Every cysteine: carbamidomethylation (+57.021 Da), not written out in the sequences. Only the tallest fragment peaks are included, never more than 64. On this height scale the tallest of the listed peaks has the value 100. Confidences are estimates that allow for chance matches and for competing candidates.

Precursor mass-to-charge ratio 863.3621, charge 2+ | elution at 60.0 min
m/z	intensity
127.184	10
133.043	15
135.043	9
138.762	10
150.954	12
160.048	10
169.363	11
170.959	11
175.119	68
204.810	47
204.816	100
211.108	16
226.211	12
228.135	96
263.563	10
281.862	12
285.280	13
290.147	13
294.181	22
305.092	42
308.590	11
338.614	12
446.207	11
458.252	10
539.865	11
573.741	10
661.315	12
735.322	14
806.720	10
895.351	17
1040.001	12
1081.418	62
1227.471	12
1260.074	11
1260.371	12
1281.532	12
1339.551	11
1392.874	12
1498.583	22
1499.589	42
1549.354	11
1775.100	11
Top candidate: VQCGSLGECWCVDR, probability 0.99
Mods: only the fixed ones; Formula: C69H108N22O24S3; Calculated monoisotopic mass: 1724.7069 Da; Share of listed intensity explained: 43%; Neutral mass: 1724.710 Da; Residues whose order the peaks leave open: V1-Q2, C3-G4, S5-L6, G7-E8, W10-V12
Explained peaks:
127.184	10	?
133.043	15	immonium C(cam)
135.043	9	?
138.762	10	?
150.954	12	?
160.048	10	?
169.363	11	?
170.959	11	?
175.119	68	y1
204.810	47	?
204.816	100	?
211.108	16	b2-17
226.211	12	?
228.135	96	b2
263.563	10	?
281.862	12	?
285.280	13	?
290.147	13	y2
294.181	22	?
305.092	42	int CGS
308.590	11	?
338.614	12	?
446.207	11	?
458.252	10	?
539.865	11	?
573.741	10	?
661.315	12	?
735.322	14	y5
806.720	10	?
895.351	17	y6
1040.001	12	?
1081.418	62	y8
1227.471	12	?
1260.074	11	?
1260.371	12	?
1281.532	12	y10
1339.551	11	?
1392.874	12	?
1498.583	22	y12
1499.589	42	?
1549.354	11	?
1775.100	11	?

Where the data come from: Digestion of the proteins employed trypsin. The peptides were measured on Q Exactive.